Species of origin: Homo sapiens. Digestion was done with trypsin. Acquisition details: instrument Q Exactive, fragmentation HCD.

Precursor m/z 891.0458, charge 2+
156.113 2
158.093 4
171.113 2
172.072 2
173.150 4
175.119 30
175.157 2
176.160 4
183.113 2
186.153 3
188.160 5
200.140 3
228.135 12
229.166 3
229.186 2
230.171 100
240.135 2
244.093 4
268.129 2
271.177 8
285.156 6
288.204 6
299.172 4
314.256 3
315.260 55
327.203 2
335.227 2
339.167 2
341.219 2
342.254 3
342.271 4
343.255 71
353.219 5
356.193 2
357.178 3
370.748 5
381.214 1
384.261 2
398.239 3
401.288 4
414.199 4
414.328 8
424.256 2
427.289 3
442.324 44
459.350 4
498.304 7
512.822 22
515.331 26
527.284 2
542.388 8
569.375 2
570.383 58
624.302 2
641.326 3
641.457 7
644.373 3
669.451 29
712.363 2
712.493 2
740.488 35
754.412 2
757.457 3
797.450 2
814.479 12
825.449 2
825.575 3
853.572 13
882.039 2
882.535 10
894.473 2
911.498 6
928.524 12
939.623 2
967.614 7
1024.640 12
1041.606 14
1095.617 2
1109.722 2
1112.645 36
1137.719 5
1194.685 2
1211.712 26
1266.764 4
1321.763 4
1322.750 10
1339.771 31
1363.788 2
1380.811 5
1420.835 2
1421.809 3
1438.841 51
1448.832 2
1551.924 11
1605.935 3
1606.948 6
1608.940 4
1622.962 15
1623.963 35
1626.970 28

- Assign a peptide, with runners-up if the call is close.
  (tmt)-IVQVALNGLENILR, probability 99%

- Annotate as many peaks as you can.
  158.093,y1-NH3
171.113,int(VA)
172.072,int(NG)
175.119,y1
200.140,int(VQ-CO)
228.135,int(VQ)
230.171,cleaved tag
244.093,int(EN)
271.177,y2-NH3
285.156,int(LNG)
288.204,y2
299.172,int(QVA)
315.260,a1
327.203,int(VQV)
339.167,int(LEN-H2O)
341.219,int(NIL)
343.255,b1
356.193,int(ALNG)
357.178,int(LEN)
384.261,y3-NH3
398.239,int(VQVA)
401.288,y3
414.199,int(NGLE)
414.328,a2
442.324,b2
498.304,y4-NH3
515.331,y4
542.388,a3
570.383,b3
641.457,a4
644.373,y5
669.451,b4
712.493,a5
740.488,b5
757.457,y6
797.450,y7-NH3
814.479,y7
825.575,a6
853.572,b6
882.039,precursor-H2O++
882.535,precursor-NH3++
911.498,y8-NH3
928.524,y8
939.623,a7
967.614,b7
1024.640,b8
1041.606,y9
1095.617,y10-NH3
1109.722,a9
1112.645,y10
1137.719,b9
1194.685,y11-NH3
1211.712,y11
1266.764,b10
1321.763,y12-H2O
1322.750,y12-NH3
1339.771,y12
1363.788,b11-NH3
1380.811,b11
1420.835,y13-H2O
1421.809,y13-NH3
1438.841,y13